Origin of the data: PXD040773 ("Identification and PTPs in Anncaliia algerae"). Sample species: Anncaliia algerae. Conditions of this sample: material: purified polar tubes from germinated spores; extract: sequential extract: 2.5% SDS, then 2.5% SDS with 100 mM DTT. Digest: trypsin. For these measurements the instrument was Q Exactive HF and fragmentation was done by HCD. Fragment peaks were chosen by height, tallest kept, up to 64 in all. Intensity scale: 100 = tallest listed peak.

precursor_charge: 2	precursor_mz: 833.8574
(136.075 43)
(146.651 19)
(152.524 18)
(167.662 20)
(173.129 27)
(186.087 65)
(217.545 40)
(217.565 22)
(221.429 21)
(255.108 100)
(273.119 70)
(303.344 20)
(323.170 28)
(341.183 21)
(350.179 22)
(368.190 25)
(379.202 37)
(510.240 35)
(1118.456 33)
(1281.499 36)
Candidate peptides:
1) ANSIYSDNYEMTMK, probability 90%
PTMs: none
Theoretical neutral mass: 1665.7015 Da
Error: -0.7 ppm
Bonds covered: 6 of 13
Protein: 60S ribosomal protein L8 (H312_03262, A0A059EX71)
Protein positions: 185-198
Protein's organism: Anncaliia algerae
Fragment matches:
ion	m/z
b3-H2O	255.108
b3	273.119
b2	186.087
immonium Y	136.075
y3	379.202
y10	1281.499
y4	510.240
y9	1118.456
b4-H2O	368.190